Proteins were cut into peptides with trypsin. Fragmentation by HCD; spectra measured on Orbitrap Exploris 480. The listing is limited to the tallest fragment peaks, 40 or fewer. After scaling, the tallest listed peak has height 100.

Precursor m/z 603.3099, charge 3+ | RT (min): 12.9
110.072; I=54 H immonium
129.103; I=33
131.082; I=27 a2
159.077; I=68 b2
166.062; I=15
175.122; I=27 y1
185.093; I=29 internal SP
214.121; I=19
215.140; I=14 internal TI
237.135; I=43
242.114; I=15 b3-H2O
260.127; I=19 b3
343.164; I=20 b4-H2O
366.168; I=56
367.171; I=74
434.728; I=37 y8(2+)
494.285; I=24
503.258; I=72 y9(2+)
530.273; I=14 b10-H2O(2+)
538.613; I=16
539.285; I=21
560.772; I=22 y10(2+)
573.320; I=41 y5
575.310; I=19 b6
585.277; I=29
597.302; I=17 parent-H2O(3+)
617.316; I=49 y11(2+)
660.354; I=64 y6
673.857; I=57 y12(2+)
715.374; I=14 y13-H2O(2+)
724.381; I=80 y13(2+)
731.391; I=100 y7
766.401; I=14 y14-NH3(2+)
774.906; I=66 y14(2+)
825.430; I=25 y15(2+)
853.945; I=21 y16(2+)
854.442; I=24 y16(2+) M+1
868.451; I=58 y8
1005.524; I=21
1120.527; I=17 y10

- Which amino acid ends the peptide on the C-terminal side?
  Arginine, written R.

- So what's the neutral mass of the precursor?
  Mass (neutral) 1806.908 Da, computed as (m/z − 1.00728) × 3.

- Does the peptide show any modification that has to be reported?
  No, none.

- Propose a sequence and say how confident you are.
  TGTTTIIDHHASPMAVR
Probability correct: 0.99
Next best: none close

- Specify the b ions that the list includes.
  b2, b3 and b6.

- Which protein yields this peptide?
  Amidohydrolase family (DEACI_0295, A0A8S0VYG4), residues 120 to 136.

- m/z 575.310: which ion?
  At m/z 575.310: b6, corresponding to the first 6 residues (TGTTTI), charge 1+.

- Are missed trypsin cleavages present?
  No site was missed.